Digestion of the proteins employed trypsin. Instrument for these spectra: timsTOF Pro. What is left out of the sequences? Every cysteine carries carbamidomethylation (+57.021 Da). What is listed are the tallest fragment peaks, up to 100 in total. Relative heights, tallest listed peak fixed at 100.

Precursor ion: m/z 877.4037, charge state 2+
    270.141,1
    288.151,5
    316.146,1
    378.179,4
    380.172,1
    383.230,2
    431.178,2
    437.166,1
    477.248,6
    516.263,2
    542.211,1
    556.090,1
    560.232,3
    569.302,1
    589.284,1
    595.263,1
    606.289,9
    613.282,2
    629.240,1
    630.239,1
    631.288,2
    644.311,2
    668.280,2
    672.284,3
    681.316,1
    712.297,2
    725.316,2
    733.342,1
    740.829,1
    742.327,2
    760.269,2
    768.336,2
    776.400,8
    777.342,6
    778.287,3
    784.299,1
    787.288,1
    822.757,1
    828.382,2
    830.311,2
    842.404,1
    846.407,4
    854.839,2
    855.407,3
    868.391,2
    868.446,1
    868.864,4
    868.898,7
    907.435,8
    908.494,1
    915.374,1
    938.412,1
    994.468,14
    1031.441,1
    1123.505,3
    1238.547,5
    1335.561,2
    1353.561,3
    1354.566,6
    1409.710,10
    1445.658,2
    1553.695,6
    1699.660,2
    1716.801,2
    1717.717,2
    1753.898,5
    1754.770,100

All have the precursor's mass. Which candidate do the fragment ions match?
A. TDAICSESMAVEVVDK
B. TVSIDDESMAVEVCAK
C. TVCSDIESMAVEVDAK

The answer is TVSIDDESMAVEVCAK, option B.

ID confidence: secure, 99%
Explained peaks: 270.141 b3-H2O+ | 288.151 b3+ | 378.179 y3+ | 383.230 b4-H2O+ | 431.178 int SIDD | 477.248 y4+ | 516.263 b5+ | 606.289 y5+ | 613.282 b6-H2O+ | 631.288 b6+ | 668.280 y12-H2O++ | 725.316 y13-NH3++ | 742.327 b7-H2O+ | 768.336 y14-H2O++ | 776.400 y7+ | 777.342 y14++ | 868.391 precursor-H2O++ | 868.898 precursor-NH3++ | 907.435 y8+ | 994.468 y9+ | 1031.441 b10-H2O+ | 1123.505 y10+ | 1238.547 y11+ | 1335.561 y12-H2O+ | 1353.561 y12+ | 1553.695 y14+